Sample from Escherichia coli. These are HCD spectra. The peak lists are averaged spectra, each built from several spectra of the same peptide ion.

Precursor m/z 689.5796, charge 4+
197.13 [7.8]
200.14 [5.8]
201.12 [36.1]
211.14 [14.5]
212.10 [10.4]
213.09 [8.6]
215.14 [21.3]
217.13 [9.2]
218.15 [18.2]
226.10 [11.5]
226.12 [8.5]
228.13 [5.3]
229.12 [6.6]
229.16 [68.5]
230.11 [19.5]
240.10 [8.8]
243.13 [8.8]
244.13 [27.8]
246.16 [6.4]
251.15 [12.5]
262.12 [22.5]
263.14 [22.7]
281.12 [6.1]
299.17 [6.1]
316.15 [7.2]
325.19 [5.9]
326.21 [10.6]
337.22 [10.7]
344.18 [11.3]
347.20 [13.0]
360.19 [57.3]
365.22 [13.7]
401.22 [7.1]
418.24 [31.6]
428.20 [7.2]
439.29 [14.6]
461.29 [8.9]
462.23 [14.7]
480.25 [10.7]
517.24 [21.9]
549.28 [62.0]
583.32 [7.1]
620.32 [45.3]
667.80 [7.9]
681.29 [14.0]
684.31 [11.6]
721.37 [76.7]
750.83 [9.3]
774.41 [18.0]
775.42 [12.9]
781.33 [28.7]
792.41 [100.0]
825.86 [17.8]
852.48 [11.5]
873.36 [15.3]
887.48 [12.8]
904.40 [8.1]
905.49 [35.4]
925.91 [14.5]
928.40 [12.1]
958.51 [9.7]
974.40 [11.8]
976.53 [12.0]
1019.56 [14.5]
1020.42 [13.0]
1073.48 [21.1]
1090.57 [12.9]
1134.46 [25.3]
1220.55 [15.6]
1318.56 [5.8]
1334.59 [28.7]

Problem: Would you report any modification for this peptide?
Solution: Nope.

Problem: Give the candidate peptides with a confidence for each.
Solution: SLDDGFMHAVFNPSFNALATAMATAR
ID confidence: secure, 99%

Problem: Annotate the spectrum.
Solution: 246.16 = y2 | 347.20 = y3 | 418.24 = y4 | 549.28 = y5 | 620.32 = y6 | 721.37 = y7 | 792.41 = y8 | 905.49 = y9 | 976.53 = y10 | 1090.57 = y11 | 201.12 = b2 | 316.15 = b3 | 974.40 = b9 | 1073.48 = b10 | 1220.55 = b11 | 1334.59 = b12 | 667.80 = b12(2+) | 925.91 = b17(2+) | 887.48 = y9-H2O | 958.51 = y10-H2O | 750.83 = b14-H2O(2+) | 212.10 = internal-NP | 226.12 = internal-ATA-H2O | 229.12 = internal-LD | 244.13 = internal-ATA | 262.12 = internal-FN | 299.17 = internal-NAL | 517.24 = internal-PSFNA

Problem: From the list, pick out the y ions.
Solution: y2, y3, y4, y5, y6, y7, y8, y9, y10 and y11.

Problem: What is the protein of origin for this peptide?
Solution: Glucans biosynthesis glucosyltransferase H (mdoH, P62517), residues 742 to 767.

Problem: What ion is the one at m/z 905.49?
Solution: The ion y9 accounts for m/z 905.49: the last 9 residues (LATAMATAR), charge 1+.